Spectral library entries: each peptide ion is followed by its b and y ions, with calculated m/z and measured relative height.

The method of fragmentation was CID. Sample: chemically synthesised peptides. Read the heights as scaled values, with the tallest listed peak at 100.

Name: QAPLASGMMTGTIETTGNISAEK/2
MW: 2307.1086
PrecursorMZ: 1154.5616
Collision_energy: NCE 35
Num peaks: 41
347.19 1 y3
434.22 10 y4
481.28 2 b5
547.31 6 y5
568.31 4 b6
625.33 3 b7
632.33 3 y12++
661.35 5 y6
711.36 2 y14++
718.37 15 y7
756.37 11 b8
819.42 6 y8
842.40 7 y16++
887.41 15 b9
914.43 10 y18++
920.47 30 y9
949.95 4 y19++
988.46 9 b10
1006.49 4 y20++
1045.48 5 b11
1049.51 37 y10
1055.01 100 y21++
1090.53 45 y22++
1146.53 5 b12
1162.59 6 y11
1259.61 7 b13
1263.64 14 y12
1320.66 27 y13
1388.65 6 b14
1421.71 29 y14
1489.70 7 b15
1552.75 24 y15
1590.75 3 b16
1647.77 2 b17
1683.79 5 y16
1740.81 12 y17
1761.81 2 b18
1827.85 16 y18
1874.90 3 b19
1898.88 3 y19
1961.93 1 b20

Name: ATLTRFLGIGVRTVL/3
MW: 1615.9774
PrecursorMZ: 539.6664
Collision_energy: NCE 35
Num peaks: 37
173.09 1 b2
231.17 1 y2
272.17 1 b5++
286.18 1 b3
294.20 1 y5++
322.71 5 y6++
332.22 1 y3
345.70 1 b6++
379.25 5 y7++
387.22 1 b4
402.24 8 b7++
407.76 4 y8++
430.75 5 b8++
464.30 4 y9++
487.30 45 b9++
488.32 19 y4
515.81 15 b10++
543.32 1 b5
565.34 3 b11++
587.39 11 y5
615.89 2 y11++
643.39 5 b12++
644.41 44 y6
666.41 10 y12++
690.39 3 b6
693.91 16 b13++
722.95 31 y13++
743.45 100 b14++
757.49 2 y7
773.48 1 y14++
803.48 5 b7
814.51 10 y8
860.50 9 b8
927.60 1 y9
973.58 2 b9
1030.60 1 b10
1074.67 1 y10

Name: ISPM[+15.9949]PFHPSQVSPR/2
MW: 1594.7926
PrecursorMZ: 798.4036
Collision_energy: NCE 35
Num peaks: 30
272.17 2 y2
298.18 1 b3
359.20 2 y3
445.21 2 b4
454.24 1 y8++
458.27 1 y4
462.23 1 b8++
542.26 1 b5
576.30 10 y10++
586.33 1 y5
619.31 1 b11++
649.82 1 y11++
673.36 1 y6
689.33 4 b6
698.35 100 y12++
711.35 1 b13++
741.86 8 y13++
770.42 26 y7
826.39 7 b7
907.47 7 y8
923.44 1 b8
1010.48 1 b9
1054.54 2 y9
1138.54 1 b10
1151.60 21 y10
1237.60 2 b11
1298.63 1 y11
1324.64 1 b12
1395.68 1 y12
1421.69 1 b13

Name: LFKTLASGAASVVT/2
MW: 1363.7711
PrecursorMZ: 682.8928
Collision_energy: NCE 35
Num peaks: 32
219.13 16 y2
261.16 3 b2
318.20 2 y3
381.23 1 b7++
389.25 8 b3
405.23 5 y4
445.26 2 b9++
476.27 8 y5
480.78 4 b10++
490.30 6 b4
524.30 8 b11++
547.31 5 y6
552.82 6 y12++
573.83 34 b12++
603.39 33 b5
604.33 17 y7
623.36 100 b13++
626.35 4 y13++
674.42 66 b6
691.36 7 y8
761.46 26 b7
762.40 30 y9
818.48 6 b8
875.48 5 y10
889.51 33 b9
960.55 35 b10
976.53 13 y11
1047.58 19 b11
1104.63 14 y12
1146.65 75 b12
1245.72 4 b13
1251.69 1 y13

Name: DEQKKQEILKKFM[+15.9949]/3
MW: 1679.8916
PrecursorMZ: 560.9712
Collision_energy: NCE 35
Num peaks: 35
166.05 6 y1
221.11 1 y3++
245.08 26 b2
251.12 2 b4++
285.16 3 y4++
313.12 22 y2
315.17 4 b5++
341.70 10 y5++
373.14 14 b3
379.20 8 b6++
398.24 54 y6++
441.22 25 y3
443.72 14 b7++
462.76 21 y7++
501.23 38 b4
526.79 43 y8++
569.31 58 y4
590.84 100 y9++
620.85 22 b10++
629.33 24 b5
654.89 95 y10++
682.40 87 y5
684.90 25 b11++
718.92 78 y11++
757.38 55 b6
758.43 56 b12++
783.44 3 y12++
795.48 25 y6
886.43 30 b7
924.52 7 y7
999.51 3 b8
1052.58 3 y8
1112.59 2 b9
1180.68 1 y9
1240.69 1 b10

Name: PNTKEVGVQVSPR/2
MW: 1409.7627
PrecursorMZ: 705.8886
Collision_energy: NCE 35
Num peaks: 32
212.10 8 b2
272.17 7 y2
313.15 12 b3
335.18 1 b6++
343.20 1 y6++
359.20 22 y3
371.71 1 y7++
413.23 1 b8++
421.25 1 y8++
441.25 11 b4
458.27 14 y4
477.26 1 b9++
549.82 8 y10++
570.29 16 b5
570.31 16 b11++
586.33 35 y5
600.34 25 y11++
657.36 12 y12++
669.36 39 b6
685.40 19 y6
726.38 6 b7
742.42 100 y7
825.45 19 b8
841.49 77 y8
953.51 9 b9
970.53 90 y9
1052.57 15 b10
1098.63 18 y10
1139.61 8 b11
1199.67 14 y11
1236.66 2 b12
1313.72 1 y12

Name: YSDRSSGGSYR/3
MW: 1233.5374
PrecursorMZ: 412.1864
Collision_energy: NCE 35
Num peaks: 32
169.59 1 y2++
175.12 3 y1
213.11 1 y3++
241.62 2 y4++
251.10 12 b2
261.62 8 b4++
270.13 2 y5++
305.14 1 b5++
313.65 3 y6++
338.18 4 y2
348.65 4 b6++
357.16 1 y7++
366.13 1 b3
377.16 2 b7++
405.67 10 b8++
425.21 5 y3
435.21 8 y8++
449.19 1 b9++
482.24 8 y4
492.73 77 y9++
522.23 1 b4
530.72 1 b10++
536.24 100 y10++
539.26 15 y5
609.26 2 b5
626.29 2 y6
696.29 3 b6
713.32 1 y7
753.32 1 b7
810.34 1 b8
869.42 1 y8
897.37 1 b9

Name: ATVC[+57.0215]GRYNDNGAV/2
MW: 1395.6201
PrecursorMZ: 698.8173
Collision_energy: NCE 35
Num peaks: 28
246.14 3 y3
272.16 1 b3
323.16 1 b6++
360.19 3 y4
432.19 4 b4
475.21 4 y5
483.23 2 y9++
489.21 2 b5
519.23 4 b9++
563.24 14 y10++
576.25 12 b10++
589.26 12 y6
604.76 52 b11++
612.77 39 y11++
640.28 100 b12++
645.31 31 b6
663.30 9 y12++
752.32 9 y7
808.38 13 b7
908.42 7 y8
922.42 27 b8
965.44 21 y9
1037.45 20 b9
1125.47 17 y10
1151.49 11 b10
1208.51 7 b11
1224.54 4 y11
1279.55 2 b12

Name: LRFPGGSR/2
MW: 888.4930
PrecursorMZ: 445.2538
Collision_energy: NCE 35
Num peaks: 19
175.12 14 y1
188.60 1 y4++
237.13 5 y5++
262.15 1 y2
270.19 34 b2
286.17 1 b5++
310.66 6 y6++
314.68 1 b6++
319.17 5 y3
358.20 2 b7++
376.19 10 y4
388.71 15 y7++
417.26 23 b3
473.25 75 y5
514.31 1 b4
571.34 7 b5
620.32 100 y6
628.36 13 b6
715.39 22 b7

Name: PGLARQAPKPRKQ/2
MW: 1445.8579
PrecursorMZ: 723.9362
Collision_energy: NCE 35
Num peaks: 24
268.17 1 b3
275.17 1 y2
339.20 1 b4
396.23 1 b8++
431.27 1 y3
495.30 4 b5
508.80 1 b10++
528.33 4 y4
554.84 1 y9++
586.85 15 b11++
590.36 1 y10++
623.36 2 b6
646.90 2 y11++
650.90 100 b12++
656.42 1 y5
675.41 4 y12++
694.40 6 b7
753.47 4 y6
791.45 1 b8
824.51 5 y7
919.55 6 b9
952.57 3 y8
1016.60 1 b10
1172.70 1 b11

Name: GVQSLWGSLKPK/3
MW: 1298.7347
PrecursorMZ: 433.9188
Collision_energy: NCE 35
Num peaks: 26
147.11 1 y1
157.10 7 b2
243.18 1 y4++
244.17 1 y2
285.16 3 b3
315.20 1 y6++
372.19 1 b4
372.26 1 y3
408.24 4 y7++
464.78 3 y8++
485.27 1 b5
485.34 1 y4
508.30 14 y9++
528.80 1 b10++
572.33 100 y10++
572.38 100 y5
577.32 1 b11++
629.40 1 y6
671.35 1 b6
728.37 1 b7
815.40 1 b8
815.48 1 y7
928.49 1 b9
928.56 1 y8
1015.59 1 y9
1056.58 1 b10